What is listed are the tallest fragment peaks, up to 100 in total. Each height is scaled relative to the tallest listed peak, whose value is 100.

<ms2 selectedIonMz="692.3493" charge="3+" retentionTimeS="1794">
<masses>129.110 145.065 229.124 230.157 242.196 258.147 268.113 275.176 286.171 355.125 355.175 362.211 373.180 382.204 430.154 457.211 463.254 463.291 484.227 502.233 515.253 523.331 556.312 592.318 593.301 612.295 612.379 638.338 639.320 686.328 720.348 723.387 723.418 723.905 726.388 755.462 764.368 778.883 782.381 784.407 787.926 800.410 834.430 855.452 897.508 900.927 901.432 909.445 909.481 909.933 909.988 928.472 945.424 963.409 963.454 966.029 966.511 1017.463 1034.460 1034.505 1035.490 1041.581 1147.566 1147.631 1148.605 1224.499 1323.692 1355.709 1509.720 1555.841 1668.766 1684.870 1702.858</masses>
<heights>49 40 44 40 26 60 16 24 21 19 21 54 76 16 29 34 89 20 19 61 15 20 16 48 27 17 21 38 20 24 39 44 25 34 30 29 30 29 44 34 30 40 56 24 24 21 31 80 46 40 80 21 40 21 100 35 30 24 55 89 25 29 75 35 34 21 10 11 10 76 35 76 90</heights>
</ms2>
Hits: {"SGLDEQGLKIAENQETSQK": "99%"}
PTMs: none
Molecular formula: C85H143N25O35
Calculated monoisotopic mass: 2074.0178 Da
Precursor error: +4.0 ppm
Order taken from the database: S1-G2, G7-L8, Q18-K19
Peak assignments: {"y8": 963.454, "y15": 1702.858, "y4": 463.254, "y16++": 909.445, "y15-H2O": 1684.870, "b4": 373.180, "y14-H2O": 1555.841, "y10": 1147.566, "b5": 502.233, "b3": 258.147, "y7": 834.430, "y9": 1034.460, "y3": 362.211, "y5": 592.318, "y13++": 723.387, "internal-LD": 229.124, "b8-H2O": 782.381, "y16++ 13C": 909.933, "y8-H2O": 945.424, "a3": 230.157, "b2": 145.065, "b8": 800.410, "y6": 720.348, "y11++": 638.338, "y17++": 966.029, "b17++ 13C": 901.432, "internal-DEQG": 430.154, "y14-NH3++": 778.883, "b10": 1041.581, "precursor-H2O+++": 686.328, "y2": 275.176, "y9-NH3": 1017.463, "b9": 928.472, "b4-H2O": 355.175, "b17++": 900.927, "b5-H2O": 484.227, "b12-H2O++": 612.295, "b13": 1355.709}

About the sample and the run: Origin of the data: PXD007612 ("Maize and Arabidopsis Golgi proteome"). Organisms in this study: Arabidopsis thaliana and Zea mays. Proteolytic enzyme: trypsin. Data acquired on TripleTOF 5600.